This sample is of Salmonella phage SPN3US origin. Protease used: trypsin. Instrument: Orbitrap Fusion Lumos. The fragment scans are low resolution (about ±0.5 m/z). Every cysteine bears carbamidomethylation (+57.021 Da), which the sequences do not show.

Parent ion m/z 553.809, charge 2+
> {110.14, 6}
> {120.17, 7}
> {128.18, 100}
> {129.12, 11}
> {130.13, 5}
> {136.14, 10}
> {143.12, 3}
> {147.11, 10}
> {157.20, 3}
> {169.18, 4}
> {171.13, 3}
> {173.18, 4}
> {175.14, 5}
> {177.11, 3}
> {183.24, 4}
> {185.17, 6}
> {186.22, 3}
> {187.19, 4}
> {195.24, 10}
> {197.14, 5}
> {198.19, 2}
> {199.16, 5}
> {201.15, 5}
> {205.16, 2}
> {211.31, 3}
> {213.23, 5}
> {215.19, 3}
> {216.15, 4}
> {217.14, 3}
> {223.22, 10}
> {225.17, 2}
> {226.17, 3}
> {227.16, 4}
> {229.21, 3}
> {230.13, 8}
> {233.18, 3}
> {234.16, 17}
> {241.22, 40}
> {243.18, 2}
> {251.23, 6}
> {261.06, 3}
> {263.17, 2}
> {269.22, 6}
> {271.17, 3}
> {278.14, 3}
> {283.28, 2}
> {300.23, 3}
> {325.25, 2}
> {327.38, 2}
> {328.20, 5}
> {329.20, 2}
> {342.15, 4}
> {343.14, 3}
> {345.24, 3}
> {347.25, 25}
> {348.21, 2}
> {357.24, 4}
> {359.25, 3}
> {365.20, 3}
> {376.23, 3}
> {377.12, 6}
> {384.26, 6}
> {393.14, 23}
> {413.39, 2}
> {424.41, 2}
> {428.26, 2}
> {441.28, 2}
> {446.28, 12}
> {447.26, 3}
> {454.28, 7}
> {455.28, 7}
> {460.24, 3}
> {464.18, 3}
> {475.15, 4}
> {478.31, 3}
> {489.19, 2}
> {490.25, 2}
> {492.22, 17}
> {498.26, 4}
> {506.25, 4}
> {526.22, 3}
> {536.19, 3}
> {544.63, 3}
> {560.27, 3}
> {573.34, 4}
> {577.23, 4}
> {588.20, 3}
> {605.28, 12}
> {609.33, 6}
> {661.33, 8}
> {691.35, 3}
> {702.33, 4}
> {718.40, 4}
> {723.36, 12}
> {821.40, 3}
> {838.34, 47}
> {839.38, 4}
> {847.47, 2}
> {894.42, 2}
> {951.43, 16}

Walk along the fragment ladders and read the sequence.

The 2+ precursor at m/z 553.809 corresponds to a neutral mass of 1105.603 Da.

y ladder, starting at 19.018 for water plus a proton, read from the C-terminus:
y1 147.11: +128.09 = K/Q
y2 234.16: +87.05 = S
y3 347.25: +113.09 = L/I
y4 446.28: +99.03 = V
y5 609.33: +163.05 = Y
y6 723.36: +114.03 = N
y7 838.34: +114.98 = D
y8 951.43: +113.09 = L/I
The last y ion falls 155.18 short of MH+, which corresponds to an unresolved gap

b fragments, read from the N-terminus, starting with one proton (1.007):
b2 269.22: +268.21 = perhaps H + M (order unknown)
b3 384.26: +115.04 = D
b4 498.26: +114.00 = N
b5 661.33: +163.07 = Y

These singly charged ions give only part of the sequence: [155.18]LDNYVLS(K/Q). Mass does not tell L from I, so L stands for either.

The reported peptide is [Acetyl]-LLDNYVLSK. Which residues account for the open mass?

The gap of 155.18 is [Acetyl]-L, calculated 155.095.
Its calculated mass is 1105.602 Da, and the precursor gives 1105.603.

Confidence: 90%
Peak annotations: a(1)+ (128.18) | Imm-Y (136.14) | y(1)+ (147.11) | y(2)-H2O+ (216.15) | y(2)+ (234.16) | a(2)+ (241.22) | b(2)-H2O+ (251.23) | b(2)+ (269.22) | y(3)+ (347.25) | b(3)+ (384.26) | y(4)-H2O+ (428.26) | y(4)+ (446.28) | y(4)+ iso1 (447.26) | b(4)+ (498.26) | y(5)+ (609.33) | b(5)+ (661.33) | y(6)+ (723.36) | y(7)-NH3+ (821.40) | y(7)+ (838.34) | y(7)+ iso1 (839.38) | y(8)+ (951.43)